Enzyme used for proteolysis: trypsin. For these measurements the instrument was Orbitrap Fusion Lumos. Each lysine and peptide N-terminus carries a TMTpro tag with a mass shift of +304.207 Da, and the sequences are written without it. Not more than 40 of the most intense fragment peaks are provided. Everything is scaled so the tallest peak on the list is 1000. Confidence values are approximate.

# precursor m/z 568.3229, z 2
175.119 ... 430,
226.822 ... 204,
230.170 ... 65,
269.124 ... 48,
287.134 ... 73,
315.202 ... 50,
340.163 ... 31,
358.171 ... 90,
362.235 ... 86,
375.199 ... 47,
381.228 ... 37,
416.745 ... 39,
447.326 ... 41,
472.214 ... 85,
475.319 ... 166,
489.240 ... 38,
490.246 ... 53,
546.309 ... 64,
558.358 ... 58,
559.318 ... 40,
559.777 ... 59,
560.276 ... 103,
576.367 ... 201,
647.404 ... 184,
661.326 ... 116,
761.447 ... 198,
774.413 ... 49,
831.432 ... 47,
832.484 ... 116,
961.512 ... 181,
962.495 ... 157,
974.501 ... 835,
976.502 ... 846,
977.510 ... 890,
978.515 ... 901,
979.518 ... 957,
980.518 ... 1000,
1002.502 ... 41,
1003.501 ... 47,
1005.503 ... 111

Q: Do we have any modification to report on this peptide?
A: None to report.

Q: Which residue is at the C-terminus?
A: R (arginine).

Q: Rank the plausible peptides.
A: GITANAER
Match confidence: high, 99%

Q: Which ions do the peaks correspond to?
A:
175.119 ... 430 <y1>,
226.822 ... 204 <?>,
230.170 ... 65 <?>,
269.124 ... 48 <?>,
287.134 ... 73 <y2-NH3>,
315.202 ... 50 <?>,
340.163 ... 31 <?>,
358.171 ... 90 <y3-NH3>,
362.235 ... 86 <b1>,
375.199 ... 47 <y3>,
381.228 ... 37 <?>,
416.745 ... 39 <?>,
447.326 ... 41 <a2>,
472.214 ... 85 <y4-NH3>,
475.319 ... 166 <b2>,
489.240 ... 38 <y4>,
490.246 ... 53 <?>,
546.309 ... 64 <?>,
558.358 ... 58 <b3-H2O>,
559.318 ... 40 <precursor-H2O²⁺>,
559.777 ... 59 <?>,
560.276 ... 103 <y5>,
576.367 ... 201 <b3>,
647.404 ... 184 <b4>,
661.326 ... 116 <y6>,
761.447 ... 198 <b5>,
774.413 ... 49 <y7>,
831.432 ... 47 <?>,
832.484 ... 116 <b6>,
961.512 ... 181 <?>,
962.495 ... 157 <?>,
974.501 ... 835 <?>,
976.502 ... 846 <?>,
977.510 ... 890 <?>,
978.515 ... 901 <?>,
979.518 ... 957 <?>,
980.518 ... 1000 <?>,
1002.502 ... 41 <?>,
1003.501 ... 47 <?>,
1005.503 ... 111 <?>

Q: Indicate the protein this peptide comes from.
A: Aspartate ammonia-lyase (aspA, Q6MJC4), residues 397 to 404.

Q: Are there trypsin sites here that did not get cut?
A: Zero.

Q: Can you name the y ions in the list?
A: y1, y3, y4, y5, y6 and y7.

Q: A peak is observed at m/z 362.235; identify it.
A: m/z 362.235 is labelled b1, which refers to the first residue (G), charge 1+.